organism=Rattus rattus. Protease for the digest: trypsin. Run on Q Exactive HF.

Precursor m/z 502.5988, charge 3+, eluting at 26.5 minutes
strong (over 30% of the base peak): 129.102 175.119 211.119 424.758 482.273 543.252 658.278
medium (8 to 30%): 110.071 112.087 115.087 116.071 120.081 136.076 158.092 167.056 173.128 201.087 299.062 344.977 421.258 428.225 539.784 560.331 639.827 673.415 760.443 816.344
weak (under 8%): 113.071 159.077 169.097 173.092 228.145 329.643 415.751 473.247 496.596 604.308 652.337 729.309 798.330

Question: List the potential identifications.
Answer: ARAEDDASLRFVR, probability 99%

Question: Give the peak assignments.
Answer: 112.087 Imm-R-NH3; 120.081 Imm-F; 158.092 y1-NH3; 159.077 int. AS; 173.092 int. AE-CO; 175.119 y1; 201.087 int. AE; 211.119 b2-NH3; 228.145 b2; 329.643 b6^2; 415.751 y7-H2O^2; 421.258 y3; 424.758 y7^2; 428.225 b4; 482.273 y8^2; 496.596 prec-H2O^3; 539.784 y9^2; 543.252 b5; 560.331 y4-NH3; 604.308 y10^2; 639.827 y11^2; 658.278 b6; 673.415 y5-NH3; 729.309 b7; 760.443 y6-NH3; 798.330 b8-H2O; 816.344 b8

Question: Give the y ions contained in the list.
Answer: y1, y3, y7, y8, y9, y10 and y11.

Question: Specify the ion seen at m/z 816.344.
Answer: m/z 816.344 = b8; the first 8 residues (ARAEDDAS), charge 1+.